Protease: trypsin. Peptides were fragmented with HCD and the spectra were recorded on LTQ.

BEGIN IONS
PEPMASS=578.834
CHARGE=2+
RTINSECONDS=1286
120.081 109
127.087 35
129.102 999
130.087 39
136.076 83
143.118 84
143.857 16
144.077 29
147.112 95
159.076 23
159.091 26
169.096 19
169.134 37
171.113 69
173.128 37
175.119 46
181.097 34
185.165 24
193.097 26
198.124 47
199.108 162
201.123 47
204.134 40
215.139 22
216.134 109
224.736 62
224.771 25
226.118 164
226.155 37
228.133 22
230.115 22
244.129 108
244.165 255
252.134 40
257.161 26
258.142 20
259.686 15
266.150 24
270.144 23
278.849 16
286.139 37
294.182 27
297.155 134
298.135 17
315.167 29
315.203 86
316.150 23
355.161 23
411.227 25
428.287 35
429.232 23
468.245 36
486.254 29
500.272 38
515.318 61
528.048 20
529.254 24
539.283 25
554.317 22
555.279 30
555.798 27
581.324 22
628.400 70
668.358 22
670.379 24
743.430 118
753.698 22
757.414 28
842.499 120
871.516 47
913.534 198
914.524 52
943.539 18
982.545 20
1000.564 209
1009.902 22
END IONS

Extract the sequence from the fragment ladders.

The precursor, m/z 578.834 with charge state 2+, has neutral mass 1155.653 Da.

From a start of water plus a proton (19.018), the y ions read from the C-terminal end:
y1 147.112: +128.094 = K
y2 244.165: +97.053 = P
y3 315.203: +71.038 = A
y4 428.287: +113.084 = L/I
y5 515.318: +87.031 = S
y6 628.400: +113.082 = L/I
y7 743.430: +115.030 = D
y8 842.499: +99.069 = V
y9 913.534: +71.035 = A
y10 1000.564: +87.030 = S
Taking the last y ion from MH+ leaves 156.10 = V with the terminal +57.02

The b series goes from the N-terminus, and its starting value is a proton (1.007):
b2 244.129: +243.122 = perhaps D + K, or R + S (order unknown)
b3 315.167: +71.038 = A
b5 529.254: +214.087 = perhaps D + V (order unknown)

[+57.0215]-VSAVDLSLAPK, calculated mass 1155.650 Da, is the peptide that was matched. Note that the steps do not separate L from I.

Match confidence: 0.85
Fragment matches: [(129.102, "a1"), (130.087, "y1-NH3"), (143.118, "int(AV-CO)"), (147.112, "y1"), (159.076, "int(SA)"), (169.096, "int(AP)"), (171.113, "int(AV)"), (173.128, "int(LS-CO)"), (201.123, "int(LS)"), (216.134, "a2"), (226.118, "b2-H2O"), (226.155, "y2-H2O"), (244.129, "b2"), (244.165, "y2"), (286.139, "int(AVD)"), (297.155, "b3-H2O"), (315.167, "b3"), (315.203, "y3"), (316.150, "int(DLS)"), (428.287, "y4"), (429.232, "int(DLSL)"), (515.318, "y5"), (529.254, "b5"), (628.400, "y6"), (743.430, "y7"), (842.499, "y8"), (913.534, "y9"), (982.545, "y10-H2O"), (1000.564, "y10")]